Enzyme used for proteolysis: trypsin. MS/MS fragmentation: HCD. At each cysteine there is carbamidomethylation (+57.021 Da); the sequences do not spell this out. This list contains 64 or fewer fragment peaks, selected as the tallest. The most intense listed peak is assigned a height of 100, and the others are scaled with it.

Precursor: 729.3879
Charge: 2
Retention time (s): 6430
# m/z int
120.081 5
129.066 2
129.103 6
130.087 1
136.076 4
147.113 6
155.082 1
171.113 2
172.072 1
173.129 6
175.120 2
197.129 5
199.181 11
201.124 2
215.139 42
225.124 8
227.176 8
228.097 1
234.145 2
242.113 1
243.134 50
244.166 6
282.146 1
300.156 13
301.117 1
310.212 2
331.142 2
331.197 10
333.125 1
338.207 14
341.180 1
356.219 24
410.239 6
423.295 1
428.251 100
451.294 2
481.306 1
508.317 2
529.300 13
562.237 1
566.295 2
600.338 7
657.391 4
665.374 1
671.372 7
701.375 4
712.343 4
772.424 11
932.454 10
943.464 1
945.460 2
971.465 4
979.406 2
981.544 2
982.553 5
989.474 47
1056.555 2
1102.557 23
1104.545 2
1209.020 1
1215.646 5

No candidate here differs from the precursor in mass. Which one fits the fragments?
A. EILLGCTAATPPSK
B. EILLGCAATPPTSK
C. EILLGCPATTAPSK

A
In terms of matched b and y ions, the counts are 14 for A, 11 for B and 11 for C.

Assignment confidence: almost certain
Peak identities:
y1-H2O: 129.10
y1-NH3: 130.09
y1: 147.11
internal LG: 171.11
internal IL-CO: 199.18
a2: 215.14
b2-H2O: 225.12
internal IL: 227.18
y2: 234.15
b2: 243.13
internal PPS: 282.15
internal LGC: 331.14
y3: 331.20
internal CTA: 333.13
b3-H2O: 338.21
internal AATP: 341.18
b3: 356.22
y4-H2O: 410.24
y4: 428.25
b4-H2O: 451.29
b5-H2O: 508.32
y5: 529.30
y6: 600.34
y7: 671.37
y8: 772.42
y9: 932.45
y10-H2O: 971.47
y10: 989.47
y11: 1102.56
y12: 1215.65